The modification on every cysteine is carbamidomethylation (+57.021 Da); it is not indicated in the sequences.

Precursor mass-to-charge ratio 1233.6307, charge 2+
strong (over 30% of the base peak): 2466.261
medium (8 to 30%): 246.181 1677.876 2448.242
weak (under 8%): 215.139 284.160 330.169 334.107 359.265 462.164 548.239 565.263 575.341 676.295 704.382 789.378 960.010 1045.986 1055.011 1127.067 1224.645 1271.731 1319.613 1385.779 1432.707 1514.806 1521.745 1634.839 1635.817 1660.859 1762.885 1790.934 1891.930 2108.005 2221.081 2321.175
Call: ITSMDQIYENGLRIQESEIVK
Estimated confidence: almost certain
Formula: C106H176N28O37S
Monoisotopic mass: 2465.2472 Da
Precursor error: -0.1 ppm
Share of listed intensity explained: 91%
Cleavages seen: 13 of 20
Species: Nitrososphaera viennensis
Neutral mass: 2465.247 Da
Residues the ladder does not order: I1-T2, S3-D5, G11-R13, S17-E18, V20-K21
Ions assigned: p at 2466.261 | y14 at 1677.876 | y2 at 246.181 | b19 at 2221.081 | y12 at 1385.779 | y3 at 359.265 | b6 at 676.295 | y5 at 575.341 | b16 at 1891.930 | b18 at 2108.005 | b7 at 789.378 | b3-H2O at 284.160 | y13 at 1514.806 | y16²⁺ at 960.010 | b13 at 1521.745 | b15 at 1762.885 | y11 at 1271.731 | b2 at 215.139 | b18-NH3²⁺ at 1045.986 | b5 at 548.239 | internal SMDQ at 462.164 | y15 at 1790.934 | y14-NH3 at 1660.859 | internal SMD at 334.107 | b14 at 1634.839 | p-H2O²⁺ at 1224.645 | internal SEI at 330.169 | y6 at 704.382

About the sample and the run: The origin of the sample is Nitrososphaera viennensis EN76. Experimental condition: strain: EN76; material: cells; treatment: copper limitation (TETA chelator); time: 13 days; extract: TRIzol protein extract. Proteolytic enzyme: trypsin. Data were collected on Q Exactive Plus. Fragments with a clear isotope pattern were recalculated as singly charged ions.